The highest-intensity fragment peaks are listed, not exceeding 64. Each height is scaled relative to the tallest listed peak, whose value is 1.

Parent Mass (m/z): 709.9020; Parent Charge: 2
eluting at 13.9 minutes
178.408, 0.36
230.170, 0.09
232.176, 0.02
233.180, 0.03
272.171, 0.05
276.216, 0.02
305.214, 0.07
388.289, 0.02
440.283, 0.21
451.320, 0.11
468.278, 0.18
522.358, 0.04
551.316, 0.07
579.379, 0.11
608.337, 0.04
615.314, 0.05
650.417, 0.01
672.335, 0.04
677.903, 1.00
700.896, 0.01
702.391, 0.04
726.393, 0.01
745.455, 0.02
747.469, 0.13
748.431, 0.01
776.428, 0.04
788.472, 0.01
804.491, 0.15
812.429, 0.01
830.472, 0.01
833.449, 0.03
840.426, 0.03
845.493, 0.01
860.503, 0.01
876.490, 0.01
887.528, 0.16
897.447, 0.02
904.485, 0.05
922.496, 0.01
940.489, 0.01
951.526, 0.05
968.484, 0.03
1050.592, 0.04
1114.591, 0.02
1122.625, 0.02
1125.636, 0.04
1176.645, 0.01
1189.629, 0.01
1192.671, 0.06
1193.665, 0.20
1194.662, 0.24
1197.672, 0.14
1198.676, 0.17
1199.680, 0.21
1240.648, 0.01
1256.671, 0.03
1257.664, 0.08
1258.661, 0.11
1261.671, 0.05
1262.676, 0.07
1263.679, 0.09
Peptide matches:
* [TMTpro]-YM[Oxidation]GPAGAK[TMTpro] (prob. 0.99)
Modified residues: a TMTpro tag on the N-terminus, oxidation on M2 and a TMTpro tag on K8 | Chemical formula: C51[13C]14H105N11[15N]4O17S | Error: +0.7 ppm | Intensity explained: 53% | Cleavages seen: 7 of 7 | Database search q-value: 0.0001 | Protein match: DNA mismatch repair protein Msh2 (MSH2, P43246) | Position in protein: 66-73 | Organism: Homo sapiens | Order taken from the database: none
What each peak is:
178.408, 0.36 unassigned
230.170, 0.09 unassigned
232.176, 0.02 unassigned
233.180, 0.03 unassigned
272.171, 0.05 unassigned
276.216, 0.02 unassigned
305.214, 0.07 cleaved tag
388.289, 0.02 unassigned
440.283, 0.21 a1
451.320, 0.11 y1
468.278, 0.18 b1
522.358, 0.04 y2
551.316, 0.07 b2-CH4SO
579.379, 0.11 y3
608.337, 0.04 b3-CH4SO
615.314, 0.05 b2
650.417, 0.01 y4
672.335, 0.04 b3
677.903, 1.00 precursor-CH4SO 2+
700.896, 0.01 precursor-H2O 2+
702.391, 0.04 unassigned
726.393, 0.01 unassigned
745.455, 0.02 unassigned
747.469, 0.13 y5
748.431, 0.01 unassigned
776.428, 0.04 b5-CH4SO
788.472, 0.01 unassigned
804.491, 0.15 y6
812.429, 0.01 a5
830.472, 0.01 unassigned
833.449, 0.03 b6-CH4SO
840.426, 0.03 b5
845.493, 0.01 unassigned
860.503, 0.01 unassigned
876.490, 0.01 unassigned
887.528, 0.16 y7-CH4SO
897.447, 0.02 b6
904.485, 0.05 b7-CH4SO
922.496, 0.01 unassigned
940.489, 0.01 a7
951.526, 0.05 y7
968.484, 0.03 b7
1050.592, 0.04 unassigned
1114.591, 0.02 unassigned
1122.625, 0.02 unassigned
1125.636, 0.04 unassigned
1176.645, 0.01 unassigned
1189.629, 0.01 unassigned
1192.671, 0.06 unassigned
1193.665, 0.20 unassigned
1194.662, 0.24 unassigned
1197.672, 0.14 unassigned
1198.676, 0.17 unassigned
1199.680, 0.21 unassigned
1240.648, 0.01 unassigned
1256.671, 0.03 unassigned
1257.664, 0.08 unassigned
1258.661, 0.11 unassigned
1261.671, 0.05 unassigned
1262.676, 0.07 unassigned
1263.679, 0.09 unassigned

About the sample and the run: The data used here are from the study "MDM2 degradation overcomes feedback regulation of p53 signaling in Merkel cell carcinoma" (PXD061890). The biological material was derived from Homo sapiens. Digestion enzyme: trypsin. The mass spectrometer used was Orbitrap Fusion Lumos, with HCD as the fragmentation method.